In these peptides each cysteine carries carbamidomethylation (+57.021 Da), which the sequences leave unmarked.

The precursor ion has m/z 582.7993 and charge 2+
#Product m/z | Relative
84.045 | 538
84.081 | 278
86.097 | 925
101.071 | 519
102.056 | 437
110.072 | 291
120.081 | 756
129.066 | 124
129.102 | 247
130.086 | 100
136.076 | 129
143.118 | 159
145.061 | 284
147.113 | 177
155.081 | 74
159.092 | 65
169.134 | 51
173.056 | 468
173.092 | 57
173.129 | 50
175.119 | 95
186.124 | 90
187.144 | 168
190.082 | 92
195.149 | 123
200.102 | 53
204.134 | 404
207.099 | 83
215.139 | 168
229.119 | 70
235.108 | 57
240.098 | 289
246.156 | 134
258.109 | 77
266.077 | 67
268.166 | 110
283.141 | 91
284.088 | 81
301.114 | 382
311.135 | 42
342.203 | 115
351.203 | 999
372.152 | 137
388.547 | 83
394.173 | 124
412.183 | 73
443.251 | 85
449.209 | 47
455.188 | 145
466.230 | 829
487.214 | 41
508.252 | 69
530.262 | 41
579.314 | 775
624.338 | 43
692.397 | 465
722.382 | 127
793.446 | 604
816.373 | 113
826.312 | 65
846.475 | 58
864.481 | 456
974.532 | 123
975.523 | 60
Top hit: [Carbamyl]-EQATLIDFGK
Estimated probability: 90%
Runners-up: none
Modifications: carbamylation on the N-terminus | Formula: C51H81N13O18 | Intensity explained: 79% | Cleavages seen: 9 of 9 | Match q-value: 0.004 | Measured neutral mass: 1163.584 Da | Residues whose order the peaks leave open: none
Peak labels: y(1) 147.113 | y(2) 204.134 | y(3) 351.203 | y(4) 466.230 | y(5) 579.314 | y(6) 692.397 | y(7) 793.446 | y(8) 864.481 | b(1) 173.056 | b(2) 301.114 | b(3) 372.152 | y(1)-H2O 129.102 | y(1)-NH3 130.086 | y(2)-H2O 186.124 | y(8)-H2O 846.475 | y(9)-H2O 974.532 | y(9)-NH3 975.523 | b(2)-NH3 284.088 | b(4)-H2O 455.188 | a(1) 145.061 | internal-AT-H2O 155.081 | internal-AT 173.092 | internal-TL-CO 187.144 | internal-QA 200.102 | internal-TL 215.139 | internal-ID 229.119 | internal-LID 342.203 | internal-TLID 443.251 | E-H2O immonium 84.045 | K-NH3 immonium 84.081 | L/I immonium 86.097 | Q immonium 101.071 | E immonium 102.056 | F immonium 120.081

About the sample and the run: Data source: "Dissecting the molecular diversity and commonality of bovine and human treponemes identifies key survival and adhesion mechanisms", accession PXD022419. Sample conditions: organism: Treponema phagedenis; material: cell pellet. Enzymatic digestion was performed using trypsin. Spectra were acquired on Q Exactive.